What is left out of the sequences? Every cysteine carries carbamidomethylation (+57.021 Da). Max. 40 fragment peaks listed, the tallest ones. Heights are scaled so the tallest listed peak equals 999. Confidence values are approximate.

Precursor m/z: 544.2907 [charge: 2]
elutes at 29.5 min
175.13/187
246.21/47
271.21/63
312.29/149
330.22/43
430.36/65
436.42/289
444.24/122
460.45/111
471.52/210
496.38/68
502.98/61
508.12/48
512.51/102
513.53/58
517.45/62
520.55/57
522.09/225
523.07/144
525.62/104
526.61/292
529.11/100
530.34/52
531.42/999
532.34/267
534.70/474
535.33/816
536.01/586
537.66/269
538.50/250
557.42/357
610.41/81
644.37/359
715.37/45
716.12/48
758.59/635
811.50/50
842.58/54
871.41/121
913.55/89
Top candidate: DTININ[+0.9840]GLAR
Confidence: 95%
Chemical formula: C45H78N14O17 | Backbone bonds with an ion: 6 of 9 | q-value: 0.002 | Measured neutral mass: 1086.567 Da | Stretches of unproven order: D1-T2, N6-L8
Assignments: 175.13 y1, 246.21 y2, 312.29 b3-H2O, 330.22 b3, 436.42 y8²⁺, 444.24 b4, 531.42 y5, 532.34 y5 13C, 535.33 precursor-H2O²⁺, 557.42 b5, 644.37 y6, 758.59 y7, 842.58 b8, 871.41 y8, 913.55 b9

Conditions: Sample conditions: organism: Glycine max. Proteins were cut into peptides with trypsin. Acquired on LTQ Orbitrap. Fragment tolerance: 0.5 m/z.